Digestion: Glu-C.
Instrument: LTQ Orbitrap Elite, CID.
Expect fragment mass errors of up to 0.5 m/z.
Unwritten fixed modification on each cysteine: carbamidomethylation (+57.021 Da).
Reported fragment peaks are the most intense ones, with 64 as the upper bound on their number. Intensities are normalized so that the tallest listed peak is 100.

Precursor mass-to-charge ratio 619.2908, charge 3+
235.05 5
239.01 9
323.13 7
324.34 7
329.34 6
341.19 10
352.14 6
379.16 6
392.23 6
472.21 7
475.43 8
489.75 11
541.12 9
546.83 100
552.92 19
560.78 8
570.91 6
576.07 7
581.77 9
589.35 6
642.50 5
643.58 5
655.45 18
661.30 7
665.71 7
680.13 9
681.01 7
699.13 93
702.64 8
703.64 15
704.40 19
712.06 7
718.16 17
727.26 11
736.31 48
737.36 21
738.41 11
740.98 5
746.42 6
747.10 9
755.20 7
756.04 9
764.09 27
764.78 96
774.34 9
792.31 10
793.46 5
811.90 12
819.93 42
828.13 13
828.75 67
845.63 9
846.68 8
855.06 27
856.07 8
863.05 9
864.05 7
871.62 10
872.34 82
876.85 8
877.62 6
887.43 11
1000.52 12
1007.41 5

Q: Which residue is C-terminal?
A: Glutamate (E)

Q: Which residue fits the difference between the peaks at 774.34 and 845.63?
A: Gap: 71.29 | Match: alanine (A) | Residue mass: 71.04

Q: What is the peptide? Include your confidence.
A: ISQMSVKACDPKEFSE - 99%

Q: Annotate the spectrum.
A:
* 764.78 = y13 2+
* 699.13 = y12 2+
* 872.34 = y15 2+
* 828.75 = y14 2+
* 736.31 = y6
* 855.06 = b15 2+
* 737.36 = y6 iso1
* 655.45 = y11 2+
* 581.77 = y15 3+
* 863.05 = y15-H2O 2+
* 774.34 = b7
* 845.63 = b8
* 560.78 = b10 2+
* 329.34 = b3
* 235.05 = y2

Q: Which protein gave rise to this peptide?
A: Aspartate-semialdehyde dehydrogenase (hom2, P78780), residues 61 to 76.

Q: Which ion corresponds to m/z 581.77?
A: The m/z 581.77 peak is y15 3+, meaning the last 15 residues (SQMSVKACDPKEFSE), charge 3+.

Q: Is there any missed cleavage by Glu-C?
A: Count: 1. Location: after E13.